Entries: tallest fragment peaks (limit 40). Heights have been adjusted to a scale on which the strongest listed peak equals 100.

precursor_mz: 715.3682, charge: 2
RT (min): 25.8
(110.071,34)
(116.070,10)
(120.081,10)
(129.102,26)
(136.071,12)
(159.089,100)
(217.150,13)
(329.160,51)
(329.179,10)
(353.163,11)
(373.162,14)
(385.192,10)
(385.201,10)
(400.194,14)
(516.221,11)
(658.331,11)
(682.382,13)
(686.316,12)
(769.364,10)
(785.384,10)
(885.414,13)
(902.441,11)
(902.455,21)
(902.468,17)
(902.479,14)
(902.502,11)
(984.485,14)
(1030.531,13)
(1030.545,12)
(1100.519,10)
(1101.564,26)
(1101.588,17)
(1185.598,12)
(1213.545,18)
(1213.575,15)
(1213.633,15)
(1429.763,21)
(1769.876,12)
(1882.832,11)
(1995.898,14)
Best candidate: AAWAQGYTGHGIVV
Reliability: 0.90
Precursor mass error: +4.8 ppm
Bonds covered: 5 of 13
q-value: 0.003
Source protein: Furin (FURIN, P09958)
Location: 136-149
Taxon: Homo sapiens
Order not fixed by the main ion series: A1-W3, G6-Y7, T8-I12
Identified fragments: y2 at 217.150; y7 at 682.382; y9 at 902.468; y10 at 1030.531; y11 at 1101.564; b3 at 329.160; b4 at 400.194; b12 at 1213.575; immonium H at 110.071; immonium W at 159.089

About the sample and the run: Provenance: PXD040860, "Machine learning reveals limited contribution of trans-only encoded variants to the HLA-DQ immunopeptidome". The analysed material came from Homo sapiens. Sample conditions: run type: fraction series; strain: IHW09100; material: HLA-homozygous B lymphoblastoid cells; medium: RPMI with 15% fetal bovine serum and sodium pyruvate; extract: HLA-DQ-bound peptides (SPVL3 antibody affinity eluate); fraction: RP-HPLC fraction 22. Was there a digestion step? No, the peptides were measured without protease treatment. Acquisition was done on TripleTOF 5600.